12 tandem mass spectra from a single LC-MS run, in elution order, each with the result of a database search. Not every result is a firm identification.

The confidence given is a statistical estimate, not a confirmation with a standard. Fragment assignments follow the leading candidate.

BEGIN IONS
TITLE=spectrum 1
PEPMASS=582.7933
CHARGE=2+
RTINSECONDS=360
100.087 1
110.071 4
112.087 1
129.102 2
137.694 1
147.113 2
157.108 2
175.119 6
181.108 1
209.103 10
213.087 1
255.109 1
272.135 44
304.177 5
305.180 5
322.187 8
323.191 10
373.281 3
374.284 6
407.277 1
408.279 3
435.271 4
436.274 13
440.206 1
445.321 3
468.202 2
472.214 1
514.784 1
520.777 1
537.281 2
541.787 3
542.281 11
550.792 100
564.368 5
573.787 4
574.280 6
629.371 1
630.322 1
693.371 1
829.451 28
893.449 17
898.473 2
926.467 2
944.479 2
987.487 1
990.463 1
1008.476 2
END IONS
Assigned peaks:
mz,ion
175.119,y1
693.371,y6
893.449,y8
1008.476,y9
272.135,b2
472.214,b4
990.463,b9
157.108,y1-18
629.371,y6-64
829.451,y8-64
944.479,y9-64
255.109,b2-17
926.467,b9-64
550.792,precursor-64^2
573.787,precursor-18^2
574.280,precursor-17^2
112.087,imm. R-17
Hits:
  RN[Deamidated]AESVKGM[Oxidation]R | leaning, 65%

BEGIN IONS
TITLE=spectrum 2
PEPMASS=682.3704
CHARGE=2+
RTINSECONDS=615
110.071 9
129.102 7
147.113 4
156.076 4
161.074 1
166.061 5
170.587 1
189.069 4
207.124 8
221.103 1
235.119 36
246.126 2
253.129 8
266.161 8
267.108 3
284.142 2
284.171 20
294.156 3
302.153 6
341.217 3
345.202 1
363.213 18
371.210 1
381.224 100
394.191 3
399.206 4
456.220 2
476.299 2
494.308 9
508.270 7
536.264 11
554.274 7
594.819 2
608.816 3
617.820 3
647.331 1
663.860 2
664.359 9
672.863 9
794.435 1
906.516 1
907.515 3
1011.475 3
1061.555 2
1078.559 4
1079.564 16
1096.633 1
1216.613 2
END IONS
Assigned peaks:
mz,ion
147.113,y1
284.171,y2
456.220,y4
267.108,b2
906.516,b8
1078.559,b10
129.102,y1-18
266.161,y2-18
110.071,imm. H
907.515,b8 13C
1079.564,b10 13C
Hits:
  EHTGRLVIGDHK with an M+2 precursor | leaning, 80%

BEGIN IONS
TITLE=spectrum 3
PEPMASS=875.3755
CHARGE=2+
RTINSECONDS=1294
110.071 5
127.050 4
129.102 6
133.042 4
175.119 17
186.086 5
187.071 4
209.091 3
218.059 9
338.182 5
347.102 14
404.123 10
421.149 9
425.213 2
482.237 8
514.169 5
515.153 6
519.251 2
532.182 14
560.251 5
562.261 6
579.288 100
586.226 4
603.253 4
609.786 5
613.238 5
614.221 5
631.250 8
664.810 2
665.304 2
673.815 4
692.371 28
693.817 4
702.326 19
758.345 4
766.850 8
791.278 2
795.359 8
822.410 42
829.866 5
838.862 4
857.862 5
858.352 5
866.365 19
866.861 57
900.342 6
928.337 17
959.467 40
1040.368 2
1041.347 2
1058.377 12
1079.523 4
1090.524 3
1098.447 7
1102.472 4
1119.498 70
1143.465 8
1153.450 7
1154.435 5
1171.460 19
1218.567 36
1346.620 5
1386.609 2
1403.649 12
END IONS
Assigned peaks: nothing assigned
Hits: not identified

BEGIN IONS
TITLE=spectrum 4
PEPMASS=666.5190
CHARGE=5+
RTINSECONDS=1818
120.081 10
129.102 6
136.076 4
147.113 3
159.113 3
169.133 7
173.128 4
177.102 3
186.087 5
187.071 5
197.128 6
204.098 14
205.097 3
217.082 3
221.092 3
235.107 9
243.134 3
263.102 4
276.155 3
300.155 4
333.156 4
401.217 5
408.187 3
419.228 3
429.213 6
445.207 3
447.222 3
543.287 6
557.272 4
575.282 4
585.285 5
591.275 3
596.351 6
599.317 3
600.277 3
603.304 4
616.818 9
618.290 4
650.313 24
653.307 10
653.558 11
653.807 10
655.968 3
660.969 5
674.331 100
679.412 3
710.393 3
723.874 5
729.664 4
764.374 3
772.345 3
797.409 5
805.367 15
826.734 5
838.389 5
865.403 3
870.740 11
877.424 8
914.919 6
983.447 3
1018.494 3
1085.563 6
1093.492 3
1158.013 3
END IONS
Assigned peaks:
mz,ion
599.317,y9^2
764.374,y12^2
591.275,y14^3
914.919,y15^2
983.447,y16^2
655.968,y16^3
1093.492,y18^2
1158.013,y19^2
772.345,y19^3
805.367,y20^3
838.389,y21^3
870.740,y22^3
618.290,b7
600.277,b7-18
173.128,a2
136.076,imm. Y
Hits:
  SIM[Oxidation]AAAGVPVVEGYHGEDQSDQC[Carbamidomethyl]LKEHARR with an M+2 precursor | fairly confident, 90%
Intensity explained: 17% | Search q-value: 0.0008 | Residues whose order the peaks leave open: S1-G7, G13-Y14, E17-D18, Q19-D21, Q22-R30

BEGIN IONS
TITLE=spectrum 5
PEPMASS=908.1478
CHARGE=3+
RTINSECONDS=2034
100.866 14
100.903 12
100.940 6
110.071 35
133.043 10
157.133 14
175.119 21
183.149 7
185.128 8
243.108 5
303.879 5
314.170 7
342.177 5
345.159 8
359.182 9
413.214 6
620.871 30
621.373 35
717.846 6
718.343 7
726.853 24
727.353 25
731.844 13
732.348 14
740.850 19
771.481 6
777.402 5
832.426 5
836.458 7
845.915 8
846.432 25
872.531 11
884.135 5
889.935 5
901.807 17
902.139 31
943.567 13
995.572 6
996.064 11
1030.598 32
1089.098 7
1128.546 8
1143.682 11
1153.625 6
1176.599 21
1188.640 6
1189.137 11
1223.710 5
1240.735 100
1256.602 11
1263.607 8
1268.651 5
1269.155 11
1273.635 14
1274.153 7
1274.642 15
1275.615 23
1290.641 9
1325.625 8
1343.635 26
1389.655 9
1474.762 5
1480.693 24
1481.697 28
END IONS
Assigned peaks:
mz,ion
175.119,y1
771.481,y6
872.531,y7
943.567,y8
1030.598,y9
1143.682,y10
1240.735,y11
620.871,y11^2
995.572,y17^2
1188.640,y21^2
1268.651,y22^2
185.128,b2
345.159,b3
1128.546,b10
1256.602,b11
1343.635,b12
1480.693,b13
740.850,b13^2
845.915,b15^2
1223.710,y11-17
1325.625,b12-18
731.844,b13-18^2
157.133,a2
901.807,precursor-17^3
110.071,imm. H
133.043,imm. C(cam)
621.373,y11^2 13C
732.348,b13-18^2 13C
902.139,precursor-17^3 13C
1189.137,y21^2 13C
1269.155,y22^2 13C
1481.697,b13 13C
Hits:
  ALC[Carbamidomethyl]AEADRLQQSHPLSATQIQVKR with an M+2 precursor | confident, 99%
Intensity explained: 64% | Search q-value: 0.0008 | Residues whose order the peaks leave open: A1-L2, A4-D7, R8-Q10, Q19-K23

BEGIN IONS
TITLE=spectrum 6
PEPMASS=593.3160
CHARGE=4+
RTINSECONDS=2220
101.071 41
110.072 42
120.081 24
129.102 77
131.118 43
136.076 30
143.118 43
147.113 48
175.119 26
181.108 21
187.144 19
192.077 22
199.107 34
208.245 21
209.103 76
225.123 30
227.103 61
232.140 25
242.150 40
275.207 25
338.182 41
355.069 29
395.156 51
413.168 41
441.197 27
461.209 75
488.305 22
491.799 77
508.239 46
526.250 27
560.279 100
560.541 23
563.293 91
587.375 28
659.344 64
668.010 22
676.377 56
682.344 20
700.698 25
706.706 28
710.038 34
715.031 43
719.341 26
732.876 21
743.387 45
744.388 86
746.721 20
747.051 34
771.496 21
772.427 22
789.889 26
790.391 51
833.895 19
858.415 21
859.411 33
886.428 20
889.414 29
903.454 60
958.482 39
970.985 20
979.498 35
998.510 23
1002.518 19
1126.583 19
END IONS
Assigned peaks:
mz,ion
147.113,y1
275.207,y2
789.889,y14^2
338.182,b3
563.293,b5
676.377,b6
129.102,y1-18
958.482,y17-17^2
659.344,b6-17
772.427,b7-17
101.071,imm. Q
110.072,imm. H
136.076,imm. Y
790.391,y14^2 13C
Hits:
  HSLPQLLDSSSASQEYHIVKK with an M+3 precursor | fairly confident, 90%
Intensity explained: 27% | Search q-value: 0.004 | Residues whose order the peaks leave open: H1-L3, P4-Q5, D8-V19

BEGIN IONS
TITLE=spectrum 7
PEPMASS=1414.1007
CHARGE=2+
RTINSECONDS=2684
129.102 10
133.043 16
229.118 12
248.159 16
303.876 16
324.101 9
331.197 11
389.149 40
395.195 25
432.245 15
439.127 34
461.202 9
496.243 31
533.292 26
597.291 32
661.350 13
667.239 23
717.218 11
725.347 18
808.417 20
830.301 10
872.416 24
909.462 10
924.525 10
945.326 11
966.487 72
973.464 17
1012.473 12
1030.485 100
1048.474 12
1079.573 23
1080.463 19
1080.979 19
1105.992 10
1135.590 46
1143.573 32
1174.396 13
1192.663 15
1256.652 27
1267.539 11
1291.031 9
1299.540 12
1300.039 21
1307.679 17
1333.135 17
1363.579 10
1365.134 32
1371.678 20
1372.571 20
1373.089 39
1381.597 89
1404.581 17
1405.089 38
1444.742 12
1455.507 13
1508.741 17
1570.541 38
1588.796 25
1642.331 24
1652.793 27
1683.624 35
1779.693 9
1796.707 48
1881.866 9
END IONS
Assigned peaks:
mz,ion
248.159,y2
395.195,y3
496.243,y4
597.291,y5
725.347,y6
872.416,y7
973.464,y8
1030.485,y9
1143.573,y10
1256.652,y11
1371.678,y12
1508.741,y13
1652.793,y15
1881.866,y17
1299.540,y22^2
229.118,b2
389.149,b3
667.239,b5
830.301,b6
945.326,b7
1174.396,b9
1455.507,b12
1570.541,b13
1683.624,b14
1796.707,b15
129.102,y1-18
331.197,y3-64
432.245,y4-64
533.292,y5-64
661.350,y6-64
808.417,y7-64
909.462,y8-64
966.487,y9-64
1012.473,y9-18
1079.573,y10-64
1192.663,y11-64
1307.679,y12-64
1444.742,y13-64
1588.796,y15-64
1267.539,y22-64^2
1291.031,y22-17^2
1779.693,b15-17
1381.597,precursor-64^2
1404.581,precursor-18^2
1405.089,precursor-17^2
324.101,C[Carbamidomethyl]Y internal
439.127,C[Carbamidomethyl]YD internal
133.043,imm. C(cam)
1300.039,y22^2 13C
Hits:
  VEC[Carbamidomethyl]YDYDNDGSHDLIGTFQTTM[Oxidation]TK with an M+1 precursor | confident, 99%
Intensity explained: 80% | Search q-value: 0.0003 | Residues whose order the peaks leave open: V1-E2, Y4-D5, N8-D9, G10-S11, T23-K24

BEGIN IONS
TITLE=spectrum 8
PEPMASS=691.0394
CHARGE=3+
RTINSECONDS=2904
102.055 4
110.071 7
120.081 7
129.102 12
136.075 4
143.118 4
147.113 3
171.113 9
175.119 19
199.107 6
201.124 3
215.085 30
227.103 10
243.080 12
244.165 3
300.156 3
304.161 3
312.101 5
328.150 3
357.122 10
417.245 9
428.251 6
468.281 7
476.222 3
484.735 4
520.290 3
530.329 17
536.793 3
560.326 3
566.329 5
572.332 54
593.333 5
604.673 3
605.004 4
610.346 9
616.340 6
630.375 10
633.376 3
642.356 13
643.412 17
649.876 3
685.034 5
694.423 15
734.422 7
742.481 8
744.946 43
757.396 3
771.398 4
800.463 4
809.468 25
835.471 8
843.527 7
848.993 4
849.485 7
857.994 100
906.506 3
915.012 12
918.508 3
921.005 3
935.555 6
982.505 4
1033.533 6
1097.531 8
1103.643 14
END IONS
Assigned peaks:
mz,ion
175.119,y1
304.161,y2
417.245,y3
530.329,y4
643.412,y5
742.481,y6
843.527,y7
1103.643,y9
630.375,y10^2
694.423,y11^2
744.946,y12^2
809.468,y13^2
857.994,y14^2
572.332,y14^3
915.012,y15^2
610.346,y15^3
243.080,b2
357.122,b3
484.735,b8^2
771.398,b13^2
800.463,y13-18^2
848.993,y14-18^2
849.485,y14-17^2
906.506,y15-17^2
476.222,b8-17^2
215.085,a2
685.034,precursor-18^3
199.107,PE-28 internal
201.124,TV internal
227.103,PE internal
328.150,PET internal
102.055,imm. E
136.075,imm. Y
Hits:
  C[Pyro-carbamidomethyl]VNPETKRPYTVILIER | leaning, 75%

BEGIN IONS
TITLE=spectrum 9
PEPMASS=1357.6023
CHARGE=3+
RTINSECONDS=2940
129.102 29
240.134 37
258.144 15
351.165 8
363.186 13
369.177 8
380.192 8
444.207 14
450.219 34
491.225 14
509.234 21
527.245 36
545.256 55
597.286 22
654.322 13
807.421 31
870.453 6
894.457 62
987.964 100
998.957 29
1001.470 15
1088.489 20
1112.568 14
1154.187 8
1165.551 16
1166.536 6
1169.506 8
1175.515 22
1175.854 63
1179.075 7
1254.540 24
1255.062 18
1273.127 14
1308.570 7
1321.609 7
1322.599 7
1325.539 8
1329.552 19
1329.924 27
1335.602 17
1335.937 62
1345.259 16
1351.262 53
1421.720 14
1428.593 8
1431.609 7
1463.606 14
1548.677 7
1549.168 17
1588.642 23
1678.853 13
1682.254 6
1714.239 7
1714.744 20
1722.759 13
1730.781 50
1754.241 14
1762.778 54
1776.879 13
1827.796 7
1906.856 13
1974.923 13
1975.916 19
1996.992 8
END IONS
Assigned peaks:
mz,ion
363.186,y3
450.219,y4
597.286,y5
807.421,y7
894.457,y8
1169.506,y10
1329.552,y11
1428.593,y12
1588.642,y13
1325.539,y22^2
1463.606,y24^2
1548.677,y26^2
1714.239,y29^2
1762.778,y30^2
258.144,b2
545.256,b5
1776.879,b16
129.102,y1-18
1431.609,y24-64^2
1754.241,y30-17^2
240.134,b2-18
527.245,b5-18
1335.602,precursor-64^3
1351.262,precursor-17^3
1335.937,precursor-64^3 13C
1549.168,y26^2 13C
1714.744,y29^2 13C
Hits:
  EKGTEPPFSGIYLN[Deamidated]NKEAGM[Oxidation]YHC[Carbamidomethyl]VC[Carbamidomethyl]C[Carbamidomethyl]DSPLFSSEK with an M+2 precursor | tentative, 50%
  EKGTEPPFSGIYLNN[Deamidated]KEAGM[Oxidation]YHC[Carbamidomethyl]VC[Carbamidomethyl]C[Carbamidomethyl]DSPLFSSEK with an M+2 precursor | tentative, 40%

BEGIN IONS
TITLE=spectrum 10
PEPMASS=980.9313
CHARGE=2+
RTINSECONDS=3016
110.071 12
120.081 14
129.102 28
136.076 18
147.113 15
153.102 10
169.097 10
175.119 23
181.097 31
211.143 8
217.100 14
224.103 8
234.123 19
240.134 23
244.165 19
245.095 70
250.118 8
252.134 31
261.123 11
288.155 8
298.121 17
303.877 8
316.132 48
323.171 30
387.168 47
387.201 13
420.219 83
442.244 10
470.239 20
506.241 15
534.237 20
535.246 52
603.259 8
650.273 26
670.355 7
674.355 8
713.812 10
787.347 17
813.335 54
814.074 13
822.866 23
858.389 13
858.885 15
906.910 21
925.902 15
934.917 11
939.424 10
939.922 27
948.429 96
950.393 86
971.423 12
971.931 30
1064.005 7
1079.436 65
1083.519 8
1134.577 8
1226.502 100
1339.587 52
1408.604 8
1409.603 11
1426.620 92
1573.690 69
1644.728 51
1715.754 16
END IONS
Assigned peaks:
mz,ion
175.119,y1
420.219,y4
535.246,y5
650.273,y6
813.335,y7
950.393,y8
1079.436,y9
1226.502,y10
1339.587,y11
1426.620,y12
713.812,y12^2
1573.690,y13
787.347,y13^2
1644.728,y14
822.866,y14^2
1715.754,y15
858.389,y15^2
906.910,y16^2
245.095,b2
316.132,b3
387.168,b4
534.237,b5
1408.604,y12-18
1409.603,y12-17
181.097,b2-64
252.134,b3-64
298.121,b3-18
323.171,b4-64
470.239,b5-64
603.259,b6-18
670.355,b7-64
1083.519,b10-64
217.100,a2
506.241,a5
948.429,precursor-64^2
971.423,precursor-18^2
169.097,PA internal
240.134,PAA internal
387.201,PAAF internal
110.071,imm. H
120.081,imm. F
136.076,imm. Y
858.885,y15^2 13C
971.931,precursor-18^2 13C
Hits:
  M[Oxidation]PAAFSLFEHYDDSSAR with an M+1 precursor | confident, 99%
Intensity explained: 86% | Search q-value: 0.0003 | Residues whose order the peaks leave open: S14-A16

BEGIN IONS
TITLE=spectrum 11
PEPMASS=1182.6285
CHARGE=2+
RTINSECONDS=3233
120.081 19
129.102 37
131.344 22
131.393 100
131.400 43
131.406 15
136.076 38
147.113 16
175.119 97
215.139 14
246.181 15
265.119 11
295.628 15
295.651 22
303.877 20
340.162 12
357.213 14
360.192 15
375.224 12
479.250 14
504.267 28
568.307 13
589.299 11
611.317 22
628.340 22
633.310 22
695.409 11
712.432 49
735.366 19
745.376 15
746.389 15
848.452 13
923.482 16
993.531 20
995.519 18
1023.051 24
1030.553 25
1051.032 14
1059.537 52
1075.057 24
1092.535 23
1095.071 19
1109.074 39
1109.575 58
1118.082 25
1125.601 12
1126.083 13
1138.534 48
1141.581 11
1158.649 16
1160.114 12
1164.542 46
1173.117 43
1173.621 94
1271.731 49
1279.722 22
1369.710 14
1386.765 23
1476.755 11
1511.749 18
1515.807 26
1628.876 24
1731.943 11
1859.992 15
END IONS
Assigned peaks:
mz,ion
147.113,y1
246.181,y2
375.224,y3
504.267,y4
633.310,y5
746.389,y6
1030.553,y8
1158.649,y9
1271.731,y10
1386.765,y11
1515.807,y12
1628.876,y13
993.531,y16^2
1075.057,y17^2
215.139,b2
479.250,b4
735.366,b6
848.452,b7
1092.535,b9
1859.992,b15
1059.537,b17^2
1109.074,b18^2
129.102,y1-18
357.213,y3-18
360.192,b3-18
589.299,b5-18
1051.032,b17-17^2
1173.117,precursor-18^2
1173.621,precursor-17^2
265.119,TY internal
136.076,imm. Y
1109.575,b18^2 13C
Hits:
  LTYTQQLEDLKRQLEEEVK with an M+1 precursor | confident, 99%
Intensity explained: 51% | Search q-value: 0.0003 | Residues whose order the peaks leave open: L1-T2, R12-Q13

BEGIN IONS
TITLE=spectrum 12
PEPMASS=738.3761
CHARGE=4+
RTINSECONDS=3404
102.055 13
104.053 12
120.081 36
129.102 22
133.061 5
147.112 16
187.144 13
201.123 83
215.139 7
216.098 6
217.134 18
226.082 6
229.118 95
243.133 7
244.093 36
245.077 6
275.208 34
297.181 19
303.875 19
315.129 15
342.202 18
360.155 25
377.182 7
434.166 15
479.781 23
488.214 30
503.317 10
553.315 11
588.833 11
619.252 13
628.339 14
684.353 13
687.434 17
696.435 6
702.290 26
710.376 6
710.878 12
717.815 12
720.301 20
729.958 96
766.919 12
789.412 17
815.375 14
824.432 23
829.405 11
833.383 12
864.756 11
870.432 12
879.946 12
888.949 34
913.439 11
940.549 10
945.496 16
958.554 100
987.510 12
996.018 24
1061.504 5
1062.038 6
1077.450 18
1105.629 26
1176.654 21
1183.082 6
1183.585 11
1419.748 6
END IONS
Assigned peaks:
mz,ion
147.112,y1
275.208,y2
503.317,y4
958.554,y8
479.781,y8^2
1105.629,y9
553.315,y9^2
1176.654,y10
588.833,y10^2
1419.748,y12
710.376,y12^2
766.919,y13^2
824.432,y14^2
888.949,y15^2
945.496,y16^2
996.018,y17^2
1183.082,y20^2
870.432,y22^3
229.118,b2
342.202,b3
829.405,b7
1061.504,b9
129.102,y1-18
940.549,y8-18
879.946,y15-18^2
987.510,y17-17^2
201.123,a2
187.144,TI-28 internal
215.139,TI internal
216.098,DQ-28 internal
243.133,IE internal
244.093,DQ internal
245.077,ED internal
315.129,NEA internal
360.155,PFD internal
488.214,PFDQ internal
619.252,PFDQM internal
684.353,PETKLD internal
720.301,PFDQMT internal
102.055,imm. E
104.053,imm. M
120.081,imm. F
1183.585,y20^2 13C
Hits:
  N[Deamidated]LIPFDQMTIEDLNEAFPETKLDKK | fairly confident, 95%
Intensity explained: 72% | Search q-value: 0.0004 | Residues whose order the peaks leave open: N1-L2, P4-F5, D6-Q7, N14-E15, P18-K21, L22-D23

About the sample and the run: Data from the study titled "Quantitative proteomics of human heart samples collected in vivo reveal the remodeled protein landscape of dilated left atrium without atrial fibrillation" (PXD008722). The sample material stems from Homo sapiens. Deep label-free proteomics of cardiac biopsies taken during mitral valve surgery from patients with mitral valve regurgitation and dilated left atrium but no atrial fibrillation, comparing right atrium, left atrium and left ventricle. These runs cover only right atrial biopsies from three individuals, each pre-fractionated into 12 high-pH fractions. Sample conditions: material: right atrium biopsy; clinical group: mitral valve regurgitation; fraction: 1. Enzyme: trypsin. Mass spectrometer: Q Exactive. Fragmentation method: HCD.